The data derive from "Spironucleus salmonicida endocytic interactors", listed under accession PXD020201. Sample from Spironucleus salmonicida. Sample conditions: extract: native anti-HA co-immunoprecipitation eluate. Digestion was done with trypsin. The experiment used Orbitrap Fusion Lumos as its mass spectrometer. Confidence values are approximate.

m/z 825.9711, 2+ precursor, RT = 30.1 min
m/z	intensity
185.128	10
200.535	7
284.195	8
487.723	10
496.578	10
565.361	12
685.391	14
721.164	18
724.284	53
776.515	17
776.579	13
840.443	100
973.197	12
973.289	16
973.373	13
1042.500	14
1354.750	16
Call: LAVILVSDPPIEEQK
ID confidence: probable
Other contenders: -
Chemical formula: C75H127N17O24
Monoisotopic mass: 1649.9240 Da
Intensity explained: 39%
Bonds covered: 4 of 14
Measured neutral mass: 1649.928 Da
Order taken from the database: L1-A2, I4-V6, S7-D8, P9-K15
Explained peaks: b2 = 185.128, b3 = 284.195, y7 = 840.443, y9 = 1042.500